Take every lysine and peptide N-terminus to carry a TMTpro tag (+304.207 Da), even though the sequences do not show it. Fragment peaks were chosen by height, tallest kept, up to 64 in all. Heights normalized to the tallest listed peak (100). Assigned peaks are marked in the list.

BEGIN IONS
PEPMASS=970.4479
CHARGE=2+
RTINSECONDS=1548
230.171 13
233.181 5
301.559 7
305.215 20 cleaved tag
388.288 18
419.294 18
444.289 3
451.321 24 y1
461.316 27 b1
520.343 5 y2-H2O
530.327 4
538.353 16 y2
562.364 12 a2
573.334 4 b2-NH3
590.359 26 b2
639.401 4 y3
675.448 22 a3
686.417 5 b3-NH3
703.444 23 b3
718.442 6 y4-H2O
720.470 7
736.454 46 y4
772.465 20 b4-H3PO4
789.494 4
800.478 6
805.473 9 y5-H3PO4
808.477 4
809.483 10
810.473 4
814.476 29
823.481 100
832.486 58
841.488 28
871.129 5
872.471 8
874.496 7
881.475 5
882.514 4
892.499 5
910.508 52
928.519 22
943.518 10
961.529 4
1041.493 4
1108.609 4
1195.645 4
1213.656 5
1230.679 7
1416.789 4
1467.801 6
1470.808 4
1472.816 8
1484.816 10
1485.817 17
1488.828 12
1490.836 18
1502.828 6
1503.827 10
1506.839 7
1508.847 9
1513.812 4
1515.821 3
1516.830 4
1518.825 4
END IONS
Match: REIS(+79.97)S(+79.97)S(+79.97)PTSK (confidence 0.99)
Modifications: phosphorylation on S4, phosphorylation on S5 and phosphorylation on S6
Elemental formula: C60[13C]14H131N16[15N]4O33P3
Monoisotopic mass: 1938.8751 Da
Bonds covered: 7 of 9
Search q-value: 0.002
Protein match: Serine/arginine repetitive matrix protein 2 (Srrm2, Q8BTI8)
Organism: Mus musculus
Neutral mass: 1938.881 Da

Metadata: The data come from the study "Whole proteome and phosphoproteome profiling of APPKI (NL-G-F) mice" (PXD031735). The sample material stems from Mus musculus. The protease used was trypsin. Acquired on Q Exactive HF with HCD.